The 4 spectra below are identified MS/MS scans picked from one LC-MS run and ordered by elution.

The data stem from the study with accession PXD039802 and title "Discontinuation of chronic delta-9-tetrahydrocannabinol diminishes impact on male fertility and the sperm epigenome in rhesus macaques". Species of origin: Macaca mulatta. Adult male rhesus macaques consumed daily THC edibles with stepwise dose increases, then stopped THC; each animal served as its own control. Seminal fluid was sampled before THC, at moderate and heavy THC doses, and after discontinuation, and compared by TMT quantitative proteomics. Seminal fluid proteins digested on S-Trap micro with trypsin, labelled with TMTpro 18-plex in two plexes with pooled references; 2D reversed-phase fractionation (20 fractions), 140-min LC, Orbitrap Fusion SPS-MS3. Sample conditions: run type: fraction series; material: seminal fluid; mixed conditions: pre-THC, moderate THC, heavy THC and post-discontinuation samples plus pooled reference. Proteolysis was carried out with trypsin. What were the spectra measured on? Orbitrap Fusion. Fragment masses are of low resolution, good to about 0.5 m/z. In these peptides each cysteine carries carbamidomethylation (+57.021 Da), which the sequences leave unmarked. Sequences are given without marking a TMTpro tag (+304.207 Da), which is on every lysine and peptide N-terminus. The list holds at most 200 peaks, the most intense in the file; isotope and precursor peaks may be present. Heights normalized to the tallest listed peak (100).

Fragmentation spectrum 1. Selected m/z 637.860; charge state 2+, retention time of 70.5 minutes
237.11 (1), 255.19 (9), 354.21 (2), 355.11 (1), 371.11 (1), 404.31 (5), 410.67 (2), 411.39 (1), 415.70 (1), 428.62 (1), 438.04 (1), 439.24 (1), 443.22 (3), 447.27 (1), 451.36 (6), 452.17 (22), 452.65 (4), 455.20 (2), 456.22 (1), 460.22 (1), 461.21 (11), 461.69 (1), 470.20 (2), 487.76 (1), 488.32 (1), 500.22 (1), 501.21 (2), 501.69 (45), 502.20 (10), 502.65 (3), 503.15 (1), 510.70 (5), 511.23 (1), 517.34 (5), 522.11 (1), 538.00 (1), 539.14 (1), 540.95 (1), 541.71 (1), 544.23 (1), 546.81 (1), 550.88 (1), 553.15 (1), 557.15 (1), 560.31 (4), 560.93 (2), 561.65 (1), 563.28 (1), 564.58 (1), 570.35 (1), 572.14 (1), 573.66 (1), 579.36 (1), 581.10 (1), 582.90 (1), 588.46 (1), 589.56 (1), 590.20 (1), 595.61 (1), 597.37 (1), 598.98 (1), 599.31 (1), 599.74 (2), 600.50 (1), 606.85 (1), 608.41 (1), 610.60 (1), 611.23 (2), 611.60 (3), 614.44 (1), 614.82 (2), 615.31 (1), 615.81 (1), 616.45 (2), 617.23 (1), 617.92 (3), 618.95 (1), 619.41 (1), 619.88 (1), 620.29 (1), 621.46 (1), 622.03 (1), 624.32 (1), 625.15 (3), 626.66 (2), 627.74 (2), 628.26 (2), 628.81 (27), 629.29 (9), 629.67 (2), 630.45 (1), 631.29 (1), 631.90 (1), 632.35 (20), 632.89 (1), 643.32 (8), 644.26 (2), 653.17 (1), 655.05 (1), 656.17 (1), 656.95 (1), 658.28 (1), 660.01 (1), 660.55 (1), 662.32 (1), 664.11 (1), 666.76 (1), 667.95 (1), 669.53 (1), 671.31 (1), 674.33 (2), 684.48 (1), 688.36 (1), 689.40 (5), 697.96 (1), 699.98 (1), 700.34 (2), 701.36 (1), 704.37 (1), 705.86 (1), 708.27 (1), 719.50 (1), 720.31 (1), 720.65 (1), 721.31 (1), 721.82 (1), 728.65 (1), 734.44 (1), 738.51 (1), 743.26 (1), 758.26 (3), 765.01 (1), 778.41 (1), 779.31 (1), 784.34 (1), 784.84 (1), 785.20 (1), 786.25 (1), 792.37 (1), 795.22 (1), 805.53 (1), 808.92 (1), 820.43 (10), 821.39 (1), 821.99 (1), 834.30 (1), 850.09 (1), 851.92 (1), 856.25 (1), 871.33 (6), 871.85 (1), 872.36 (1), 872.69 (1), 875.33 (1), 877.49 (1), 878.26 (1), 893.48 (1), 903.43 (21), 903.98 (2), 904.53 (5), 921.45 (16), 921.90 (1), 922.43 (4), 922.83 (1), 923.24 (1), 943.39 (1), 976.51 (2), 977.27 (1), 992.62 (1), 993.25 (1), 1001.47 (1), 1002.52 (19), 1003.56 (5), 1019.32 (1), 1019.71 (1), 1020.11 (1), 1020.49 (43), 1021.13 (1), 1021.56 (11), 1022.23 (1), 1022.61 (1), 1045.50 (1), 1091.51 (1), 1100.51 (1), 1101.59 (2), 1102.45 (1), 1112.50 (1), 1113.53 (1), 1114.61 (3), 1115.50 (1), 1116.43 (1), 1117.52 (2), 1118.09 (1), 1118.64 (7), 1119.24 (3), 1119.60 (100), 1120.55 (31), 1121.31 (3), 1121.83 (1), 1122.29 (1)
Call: VIDGMTVVH
Confidence: almost certain
Mods: only the fixed ones
Share of listed intensity explained: 50%
Bonds covered: 8 of 8
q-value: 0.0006
Fragment assignments:
ion	m/z
y2	255.19
y4	455.20
y6	643.32
y7	758.26
y8	871.33
b1	404.31
b2	517.34
b3	632.35
b4	689.40
b5	820.43
b6	921.45
b7	1020.49
b8	1119.60
b6-H2O	903.43
b7-H2O	1002.52
precursor-H2O++	628.81
y4 13C	456.22
y6 13C	644.26
b5 13C	821.39
b8 13C	1120.55

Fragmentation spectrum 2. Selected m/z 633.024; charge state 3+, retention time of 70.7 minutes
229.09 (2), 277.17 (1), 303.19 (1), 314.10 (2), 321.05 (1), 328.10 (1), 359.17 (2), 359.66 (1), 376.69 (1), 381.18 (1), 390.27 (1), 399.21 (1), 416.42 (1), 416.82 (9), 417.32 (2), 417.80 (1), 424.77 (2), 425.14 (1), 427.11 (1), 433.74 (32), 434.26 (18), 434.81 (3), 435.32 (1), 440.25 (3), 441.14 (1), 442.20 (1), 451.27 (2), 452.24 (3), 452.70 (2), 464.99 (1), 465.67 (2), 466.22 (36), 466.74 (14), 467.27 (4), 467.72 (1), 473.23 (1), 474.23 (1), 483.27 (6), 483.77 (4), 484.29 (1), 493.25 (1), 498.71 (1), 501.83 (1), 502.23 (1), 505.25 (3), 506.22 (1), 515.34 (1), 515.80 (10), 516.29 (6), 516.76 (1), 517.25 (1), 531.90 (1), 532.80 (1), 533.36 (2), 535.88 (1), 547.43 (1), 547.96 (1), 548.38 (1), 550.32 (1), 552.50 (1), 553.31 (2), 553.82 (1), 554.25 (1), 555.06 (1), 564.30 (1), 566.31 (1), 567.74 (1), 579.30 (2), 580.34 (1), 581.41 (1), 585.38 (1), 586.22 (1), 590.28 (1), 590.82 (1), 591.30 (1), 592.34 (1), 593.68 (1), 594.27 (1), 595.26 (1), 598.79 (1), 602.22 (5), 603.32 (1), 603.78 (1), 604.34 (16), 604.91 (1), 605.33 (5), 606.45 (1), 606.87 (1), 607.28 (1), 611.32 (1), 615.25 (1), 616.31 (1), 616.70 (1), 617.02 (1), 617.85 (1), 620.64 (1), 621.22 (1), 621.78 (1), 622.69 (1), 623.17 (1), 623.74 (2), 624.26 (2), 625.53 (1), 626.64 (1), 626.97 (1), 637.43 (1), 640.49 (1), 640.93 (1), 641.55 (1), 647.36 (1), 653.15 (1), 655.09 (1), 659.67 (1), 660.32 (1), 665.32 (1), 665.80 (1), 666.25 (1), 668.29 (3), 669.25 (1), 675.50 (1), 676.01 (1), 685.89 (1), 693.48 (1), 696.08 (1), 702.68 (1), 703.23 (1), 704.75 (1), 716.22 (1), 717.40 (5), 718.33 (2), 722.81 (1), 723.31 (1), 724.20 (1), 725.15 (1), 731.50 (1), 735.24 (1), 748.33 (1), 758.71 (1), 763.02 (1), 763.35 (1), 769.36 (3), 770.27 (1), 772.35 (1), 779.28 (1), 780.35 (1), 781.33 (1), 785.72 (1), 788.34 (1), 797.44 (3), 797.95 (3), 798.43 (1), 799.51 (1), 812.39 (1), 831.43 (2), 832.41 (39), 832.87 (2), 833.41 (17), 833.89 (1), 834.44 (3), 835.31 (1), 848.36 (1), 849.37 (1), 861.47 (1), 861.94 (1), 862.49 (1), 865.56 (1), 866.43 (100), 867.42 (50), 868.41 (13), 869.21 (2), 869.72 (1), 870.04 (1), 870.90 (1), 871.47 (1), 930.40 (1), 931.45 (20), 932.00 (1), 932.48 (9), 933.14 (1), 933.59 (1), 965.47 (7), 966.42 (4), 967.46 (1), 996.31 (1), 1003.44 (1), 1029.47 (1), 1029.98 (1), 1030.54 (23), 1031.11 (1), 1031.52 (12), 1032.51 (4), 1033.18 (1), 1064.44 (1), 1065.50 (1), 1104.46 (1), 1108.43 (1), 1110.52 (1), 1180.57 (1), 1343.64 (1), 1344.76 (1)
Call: EAVLDVVPTDIHQR with an M+1 precursor
Confidence: almost certain
Mods: only the fixed ones
Share of listed intensity explained: 64%
Bonds covered: 12 of 13
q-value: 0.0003
Fragment assignments:
ion	m/z
y3	440.25
y4	553.31
y5	668.29
y6	769.36
y7	866.43
y7++	433.74
y8	965.47
y8++	483.27
b1	434.26
b2	505.25
b3	604.34
b4	717.40
b4++	359.17
b5	832.41
b5++	416.82
b6	931.45
b6++	466.22
b7	1030.54
b7++	515.80
b12++	797.44
y3 13C	441.14
b2 13C	506.22
y5 13C	669.25
b4 13C	718.33
y6 13C	770.27
y7 13C	867.42
y8 13C	966.42

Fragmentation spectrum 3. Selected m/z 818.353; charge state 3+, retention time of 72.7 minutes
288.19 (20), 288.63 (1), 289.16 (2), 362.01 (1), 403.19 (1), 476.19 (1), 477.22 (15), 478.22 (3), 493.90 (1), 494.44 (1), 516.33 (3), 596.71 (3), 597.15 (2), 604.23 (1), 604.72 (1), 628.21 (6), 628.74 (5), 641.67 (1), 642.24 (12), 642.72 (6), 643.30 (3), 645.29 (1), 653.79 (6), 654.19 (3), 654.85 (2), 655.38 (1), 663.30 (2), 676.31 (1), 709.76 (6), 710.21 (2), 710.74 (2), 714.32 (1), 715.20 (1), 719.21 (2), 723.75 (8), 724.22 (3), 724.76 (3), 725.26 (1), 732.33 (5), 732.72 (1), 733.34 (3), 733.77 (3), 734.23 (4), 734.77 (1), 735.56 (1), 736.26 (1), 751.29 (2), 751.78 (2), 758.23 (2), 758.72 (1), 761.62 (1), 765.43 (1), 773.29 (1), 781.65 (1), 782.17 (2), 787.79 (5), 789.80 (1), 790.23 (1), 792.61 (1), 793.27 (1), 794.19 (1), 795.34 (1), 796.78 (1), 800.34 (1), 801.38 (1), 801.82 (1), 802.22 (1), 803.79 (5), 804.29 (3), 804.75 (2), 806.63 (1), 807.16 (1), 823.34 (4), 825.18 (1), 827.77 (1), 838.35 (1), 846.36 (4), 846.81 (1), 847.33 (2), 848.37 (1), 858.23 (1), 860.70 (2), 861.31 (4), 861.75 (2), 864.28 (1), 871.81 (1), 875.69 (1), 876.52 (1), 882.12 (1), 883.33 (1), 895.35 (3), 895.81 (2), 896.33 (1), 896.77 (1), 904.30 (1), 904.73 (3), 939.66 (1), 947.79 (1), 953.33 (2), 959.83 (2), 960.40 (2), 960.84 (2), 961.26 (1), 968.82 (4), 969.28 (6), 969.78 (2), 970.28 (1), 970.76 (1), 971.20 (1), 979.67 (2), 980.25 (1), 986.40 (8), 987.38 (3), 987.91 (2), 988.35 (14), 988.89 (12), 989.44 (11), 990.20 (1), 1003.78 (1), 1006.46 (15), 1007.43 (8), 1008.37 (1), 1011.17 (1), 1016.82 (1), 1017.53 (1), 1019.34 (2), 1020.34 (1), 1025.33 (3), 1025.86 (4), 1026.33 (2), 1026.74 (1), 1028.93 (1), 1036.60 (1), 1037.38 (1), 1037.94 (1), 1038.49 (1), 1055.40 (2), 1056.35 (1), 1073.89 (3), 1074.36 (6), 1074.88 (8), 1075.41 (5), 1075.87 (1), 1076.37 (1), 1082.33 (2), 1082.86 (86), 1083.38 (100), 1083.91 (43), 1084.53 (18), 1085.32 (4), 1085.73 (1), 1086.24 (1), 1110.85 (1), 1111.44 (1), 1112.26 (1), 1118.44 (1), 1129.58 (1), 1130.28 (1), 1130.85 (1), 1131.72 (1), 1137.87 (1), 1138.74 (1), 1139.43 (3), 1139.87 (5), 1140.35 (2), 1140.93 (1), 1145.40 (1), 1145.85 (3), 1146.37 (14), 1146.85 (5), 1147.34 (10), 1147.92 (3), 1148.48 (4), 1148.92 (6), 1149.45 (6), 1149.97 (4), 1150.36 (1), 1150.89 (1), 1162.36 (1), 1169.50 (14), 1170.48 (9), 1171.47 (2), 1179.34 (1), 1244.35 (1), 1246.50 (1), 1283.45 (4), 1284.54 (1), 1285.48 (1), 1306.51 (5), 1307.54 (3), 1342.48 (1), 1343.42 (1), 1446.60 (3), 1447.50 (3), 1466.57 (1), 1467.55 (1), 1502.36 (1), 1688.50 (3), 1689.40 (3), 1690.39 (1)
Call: GDWCYCHYCNSELDIR with an M+1 precursor
Confidence: almost certain
Mods: only the fixed ones
Share of listed intensity explained: 39%
Bonds covered: 13 of 15
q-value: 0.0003
Fragment assignments:
ion	m/z
y2	288.19
y4	516.33
y6	732.33
y7	846.36
y8	1006.46
y9	1169.50
y10	1306.51
y10++	653.79
y11++	733.77
y14++	988.35
b2	477.22
b3	663.30
b4	823.34
b5	986.40
b6	1146.37
b7	1283.45
b7++	642.24
b8	1446.60
b8++	723.75
b9++	803.79
b12++	968.82
b13++	1025.33
b14++	1083.38
b15++	1139.43
b2 13C	478.22
b5 13C	987.38
y8 13C	1007.43
y9 13C	1170.48
b7 13C	1284.54
y10 13C	1307.54
b8 13C	1447.50

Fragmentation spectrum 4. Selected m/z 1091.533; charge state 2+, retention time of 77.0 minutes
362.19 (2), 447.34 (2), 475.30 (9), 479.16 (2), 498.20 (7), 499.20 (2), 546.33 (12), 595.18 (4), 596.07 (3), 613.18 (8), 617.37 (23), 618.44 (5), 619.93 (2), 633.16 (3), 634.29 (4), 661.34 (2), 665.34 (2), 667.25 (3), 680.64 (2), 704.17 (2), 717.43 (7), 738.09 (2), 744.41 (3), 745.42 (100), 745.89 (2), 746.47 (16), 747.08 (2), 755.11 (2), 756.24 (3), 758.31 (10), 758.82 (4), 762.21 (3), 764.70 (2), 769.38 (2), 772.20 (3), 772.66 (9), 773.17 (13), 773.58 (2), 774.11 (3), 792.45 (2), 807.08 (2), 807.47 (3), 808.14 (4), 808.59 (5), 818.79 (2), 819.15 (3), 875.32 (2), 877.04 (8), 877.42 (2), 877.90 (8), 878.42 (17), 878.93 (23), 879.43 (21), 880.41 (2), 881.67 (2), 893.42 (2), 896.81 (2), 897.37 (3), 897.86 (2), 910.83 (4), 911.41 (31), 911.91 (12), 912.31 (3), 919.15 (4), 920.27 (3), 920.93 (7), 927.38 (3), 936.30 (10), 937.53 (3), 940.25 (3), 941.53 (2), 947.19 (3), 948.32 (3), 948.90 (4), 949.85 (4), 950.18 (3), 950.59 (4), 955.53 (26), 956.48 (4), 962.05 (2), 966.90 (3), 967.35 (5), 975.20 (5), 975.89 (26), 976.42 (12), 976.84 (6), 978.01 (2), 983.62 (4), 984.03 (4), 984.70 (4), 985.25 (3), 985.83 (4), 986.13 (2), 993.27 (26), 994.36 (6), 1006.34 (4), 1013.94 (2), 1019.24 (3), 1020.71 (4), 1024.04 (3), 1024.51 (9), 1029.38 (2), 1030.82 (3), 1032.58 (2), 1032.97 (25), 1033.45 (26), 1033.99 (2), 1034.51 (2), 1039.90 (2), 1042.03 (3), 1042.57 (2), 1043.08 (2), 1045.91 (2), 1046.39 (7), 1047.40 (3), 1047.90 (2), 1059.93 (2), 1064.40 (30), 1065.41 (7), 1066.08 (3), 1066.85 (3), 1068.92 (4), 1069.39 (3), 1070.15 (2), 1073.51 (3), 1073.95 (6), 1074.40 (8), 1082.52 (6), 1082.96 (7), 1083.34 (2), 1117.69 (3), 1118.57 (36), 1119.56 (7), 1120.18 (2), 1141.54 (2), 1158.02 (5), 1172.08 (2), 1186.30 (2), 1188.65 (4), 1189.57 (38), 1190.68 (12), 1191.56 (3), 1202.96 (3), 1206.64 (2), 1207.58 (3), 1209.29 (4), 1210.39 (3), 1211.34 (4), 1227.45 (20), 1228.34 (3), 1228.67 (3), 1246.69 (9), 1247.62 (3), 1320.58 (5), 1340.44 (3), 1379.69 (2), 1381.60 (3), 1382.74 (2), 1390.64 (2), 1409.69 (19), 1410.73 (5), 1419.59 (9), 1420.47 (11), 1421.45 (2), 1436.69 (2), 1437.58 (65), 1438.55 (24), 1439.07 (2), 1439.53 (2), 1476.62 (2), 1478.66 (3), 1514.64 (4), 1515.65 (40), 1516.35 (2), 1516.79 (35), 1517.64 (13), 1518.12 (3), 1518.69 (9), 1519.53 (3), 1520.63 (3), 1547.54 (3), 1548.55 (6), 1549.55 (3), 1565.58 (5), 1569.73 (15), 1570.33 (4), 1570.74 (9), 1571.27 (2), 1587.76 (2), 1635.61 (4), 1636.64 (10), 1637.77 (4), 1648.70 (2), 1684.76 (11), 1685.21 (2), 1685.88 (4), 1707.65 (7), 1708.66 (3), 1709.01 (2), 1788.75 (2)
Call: GIAAQPLYAGYCN[+0.9840]HENV
Confidence: almost certain
Mods: deamidation on N13
Share of listed intensity explained: 52%
Bonds covered: 14 of 16
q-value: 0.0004
Fragment assignments:
ion	m/z
y4	498.20
y5	613.18
y6	773.17
y7	936.30
y8	993.27
y9	1064.40
y10	1227.45
y11	1340.44
y12	1437.58
y13	1565.58
y14	1636.64
y15	1707.65
b2	475.30
b3	546.33
b4	617.37
b5	745.42
b7	955.53
b8	1118.57
b9	1189.57
b10	1246.69
b11	1409.69
b12	1569.73
b13	1684.76
b15++	975.89
b16++	1032.97
y5-H2O	595.18
y6-NH3	756.24
y9-H2O	1046.39
y12-H2O	1419.59
y12-NH3	1420.47
y13-NH3	1548.55
a2	447.34
a5	717.43
b14++ or y16++	911.41
y4 13C	499.20
b4 13C	618.44
b7 13C	956.48
y8 13C	994.36
y9 13C	1065.41
b8 13C	1119.56
b9 13C	1190.68
y10 13C	1228.34
b10 13C	1247.62
b11 13C	1410.73
y12-NH3 13C	1421.45
y12 13C	1438.55
y13-NH3 13C	1549.55
y14 13C	1637.77
y15 13C	1708.66